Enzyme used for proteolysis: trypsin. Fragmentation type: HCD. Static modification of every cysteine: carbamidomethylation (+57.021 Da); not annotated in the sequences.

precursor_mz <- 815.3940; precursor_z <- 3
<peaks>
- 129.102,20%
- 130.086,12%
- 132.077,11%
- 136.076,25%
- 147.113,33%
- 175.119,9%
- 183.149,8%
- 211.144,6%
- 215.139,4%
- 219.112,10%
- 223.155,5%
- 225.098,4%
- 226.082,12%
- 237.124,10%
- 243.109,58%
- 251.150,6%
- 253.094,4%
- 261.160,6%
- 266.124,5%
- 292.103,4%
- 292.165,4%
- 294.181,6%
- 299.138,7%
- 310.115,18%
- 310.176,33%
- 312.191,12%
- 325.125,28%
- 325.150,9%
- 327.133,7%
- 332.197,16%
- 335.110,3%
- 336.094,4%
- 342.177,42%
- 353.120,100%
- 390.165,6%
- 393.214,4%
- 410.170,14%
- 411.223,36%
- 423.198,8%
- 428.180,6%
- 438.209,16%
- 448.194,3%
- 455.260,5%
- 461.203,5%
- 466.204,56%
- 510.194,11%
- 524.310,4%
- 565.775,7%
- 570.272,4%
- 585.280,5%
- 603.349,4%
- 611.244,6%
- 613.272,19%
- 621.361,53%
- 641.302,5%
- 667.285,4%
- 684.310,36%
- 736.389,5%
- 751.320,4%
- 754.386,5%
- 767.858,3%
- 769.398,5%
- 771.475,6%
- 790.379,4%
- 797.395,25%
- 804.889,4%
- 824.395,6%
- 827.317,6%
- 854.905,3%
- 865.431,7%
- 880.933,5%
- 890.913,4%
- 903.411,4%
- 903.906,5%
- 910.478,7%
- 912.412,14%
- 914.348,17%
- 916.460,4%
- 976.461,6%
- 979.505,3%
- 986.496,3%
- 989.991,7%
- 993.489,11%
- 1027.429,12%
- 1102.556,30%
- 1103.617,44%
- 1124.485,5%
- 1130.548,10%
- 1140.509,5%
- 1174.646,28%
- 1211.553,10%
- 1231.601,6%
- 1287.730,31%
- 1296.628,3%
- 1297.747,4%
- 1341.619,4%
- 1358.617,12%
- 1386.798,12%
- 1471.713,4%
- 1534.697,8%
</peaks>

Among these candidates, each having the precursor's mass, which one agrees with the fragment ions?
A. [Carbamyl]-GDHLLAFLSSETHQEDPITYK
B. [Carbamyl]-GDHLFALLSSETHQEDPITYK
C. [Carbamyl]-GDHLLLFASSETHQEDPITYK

Answer B: [Carbamyl]-GDHLFALLSSETHQEDPITYK. The counts of b and y ions that match are 22 for A, 26 for B and 20 for C.

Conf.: 99%
Fragment annotation: 147.113 is y1, 310.176 is y2, 411.223 is y3, 524.310 is y4, 621.361 is y5, 736.389 is y6, 865.431 is y7, 993.489 is y8, 1130.548 is y9, 565.775 is y9++, 1231.601 is y10, 1534.697 is y13, 767.858 is y13++, 824.395 is y14++, 880.933 is y15++, 916.460 is y16++, 989.991 is y17++, 353.120 is b3, 466.204 is b4, 613.272 is b5, 684.310 is b6, 797.395 is b7, 910.478 is b8, 790.379 is b14++, 854.905 is b15++, 912.412 is b16++, 129.102 is y1-H2O, 130.086 is y1-NH3, 292.165 is y2-H2O, 393.214 is y3-H2O, 603.349 is y5-H2O, 976.461 is y8-NH3, 335.110 is b3-H2O, 448.194 is b4-H2O, 979.505 is b9-H2O, 1296.628 is b12-H2O, 903.411 is b16-H2O++, 903.906 is b16-NH3++, 325.125 is a3, 438.209 is a4, 585.280 is a5, 769.398 is a7, 183.149 is internal PI-CO, 211.144 is internal PI, 215.139 is internal IT, 219.112 is internal FA, 223.155 is internal HL-CO, 225.098 is internal DH-CO, 251.150 is internal HL, 253.094 is internal DH, 261.160 is internal LF, 266.124 is internal HQ, 294.181 is internal PIT-H2O, 312.191 is internal PIT, 332.197 is internal LFA, 510.194 is internal HQED, 136.076 is Imm-Y